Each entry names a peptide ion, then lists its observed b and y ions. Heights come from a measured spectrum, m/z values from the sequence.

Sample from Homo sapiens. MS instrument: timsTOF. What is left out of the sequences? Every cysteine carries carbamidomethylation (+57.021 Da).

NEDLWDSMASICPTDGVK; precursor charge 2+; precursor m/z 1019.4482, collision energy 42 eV
303.203 65 y3
359.120 22 b3
418.230 55 y4
472.204 35 b4
616.330 100 y6
658.283 31 b5
773.310 39 b6
776.361 84 y7
860.342 50 b7
889.445 31 y8
976.477 58 y9
991.383 38 b8
1047.514 50 y10
1062.420 85 b9
1178.554 41 y11
1380.613 55 y13
1422.566 18 b12
1566.693 29 y14

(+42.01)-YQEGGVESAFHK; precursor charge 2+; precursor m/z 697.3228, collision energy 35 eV
284.172 53 y2
334.140 61 b2
431.240 90 y3
463.182 16 b3
502.277 43 y4
520.204 35 b4
577.225 66 b5
589.309 60 y5
676.294 60 b6
718.352 54 y6
817.420 36 y7
874.442 100 y8
931.463 51 y9
963.405 27 b9
1060.506 55 y10
1188.564 42 y11
1247.533 49 b11

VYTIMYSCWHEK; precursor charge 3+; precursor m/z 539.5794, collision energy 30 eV
263.139 54 b2
413.214 100 y3
505.213 36 y7^2
570.734 55 y8^2
599.294 42 y4
677.800 56 y10^2
759.324 22 y5
759.331 35 y11^2
846.356 68 y6
1009.420 12 y7
1140.460 22 y8
1253.544 23 y9

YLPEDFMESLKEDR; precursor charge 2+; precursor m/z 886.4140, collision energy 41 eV
277.155 69 b2
290.146 54 y2
419.188 100 y3
503.250 59 b4
547.283 29 y4
618.277 44 b5
660.367 26 y5
747.400 46 y6
765.345 35 b6
876.442 47 y7
896.386 33 b7
1007.483 24 y8
1025.428 25 b8
1112.460 34 b9
1154.551 40 y9
1269.578 20 y10
1398.621 46 y11
1495.673 26 y12

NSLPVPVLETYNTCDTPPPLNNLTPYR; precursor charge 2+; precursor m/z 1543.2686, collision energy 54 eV
435.235 70 y3
707.409 69 b7
763.410 78 y6
1184.642 70 y10
1213.646 100 b11
1327.689 45 b12
1382.743 100 y12
1497.770 78 y13

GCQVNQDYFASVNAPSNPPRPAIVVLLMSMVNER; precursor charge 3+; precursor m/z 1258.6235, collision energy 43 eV
346.118 37 b3
559.229 90 b5
687.288 100 b6
1110.603 58 y20^2
1146.122 74 y21^2
1296.193 65 y24^2
1331.712 94 y25^2
1369.584 91 b12
1486.778 60 y27^2

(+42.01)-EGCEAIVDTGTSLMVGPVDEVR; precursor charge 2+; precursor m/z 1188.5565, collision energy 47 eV
403.230 64 y3
518.155 58 b4
589.192 58 b5
702.276 60 b6
714.378 47 y6
771.400 100 y7
801.345 26 b7
870.468 29 y8
916.372 28 b8
1001.508 42 y9
1017.419 64 b9
1114.593 27 y10
1175.489 71 b11
1201.625 34 y11
1375.605 29 b13
1460.741 22 y14
1506.645 19 b14
1575.768 22 y15
1605.714 17 b15
1674.837 34 y16

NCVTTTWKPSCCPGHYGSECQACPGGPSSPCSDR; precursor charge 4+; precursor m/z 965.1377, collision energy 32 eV
275.081 15 b2
290.146 10 y2
317.634 20 y5^2
361.150 30 y6^2
453.193 32 y8^2
475.197 19 b4
481.703 58 y9^2
496.237 40 b8^2
537.209 14 y4
558.741 100 y11^2
576.245 9 b5
634.261 22 y5
638.756 77 y12^2
674.274 18 y13^2
721.293 10 y6
738.304 21 y14^2
808.325 23 y7
905.378 40 y8
962.400 27 y9
1019.421 12 y10
1047.435 43 b18^2
1111.956 22 b19^2
1116.474 44 y11
1191.972 17 b20^2
1256.001 27 b21^2
1276.505 19 y12
1291.519 15 b22^2
1371.535 12 b23^2
1434.038 20 y26^2
1448.572 38 b25^2
1477.083 18 b26^2

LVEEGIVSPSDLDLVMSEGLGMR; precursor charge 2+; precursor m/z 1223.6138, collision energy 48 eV
342.202 49 b3
363.181 27 y3
528.266 24 b5
533.286 24 y5
641.350 17 b6
662.329 21 y6
740.419 100 b7
749.361 33 y7
827.451 37 b8
880.402 11 y8
979.470 30 y9
1207.581 22 y11
1320.665 33 y12
1619.777 17 y15

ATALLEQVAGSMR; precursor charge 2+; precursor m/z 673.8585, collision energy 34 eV
244.129 21 b3
306.159 14 y2
357.213 46 b4
393.191 35 y3
450.213 35 y4
470.297 22 b5
521.250 25 y5
599.340 22 b6
620.318 17 y6
727.398 8 b7
748.377 100 y7
826.467 20 b8
877.420 90 y8
897.504 20 b9
990.504 36 y9
1103.588 37 y10
1174.625 7 y11
1275.673 10 y12

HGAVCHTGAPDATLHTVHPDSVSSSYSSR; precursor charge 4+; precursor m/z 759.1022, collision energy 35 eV
446.198 56 b9^2
512.246 21 y4
525.224 58 b5
586.265 63 y11^2
654.794 86 y12^2
694.822 62 b14^2
754.852 100 y14^2
773.342 21 y7
931.939 66 b18^2
1072.006 71 y20^2
1171.523 48 y11

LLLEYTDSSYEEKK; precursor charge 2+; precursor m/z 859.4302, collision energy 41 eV
227.175 100 b2
340.259 99 b3
404.250 68 y3
469.302 48 b4
533.293 48 y4
632.365 53 b5
696.356 53 y5
848.440 37 b7
870.420 77 y7
985.447 79 y8
1086.495 75 y9
1185.567 92 b10
1249.558 55 y10
1378.601 99 y11
1491.685 44 y12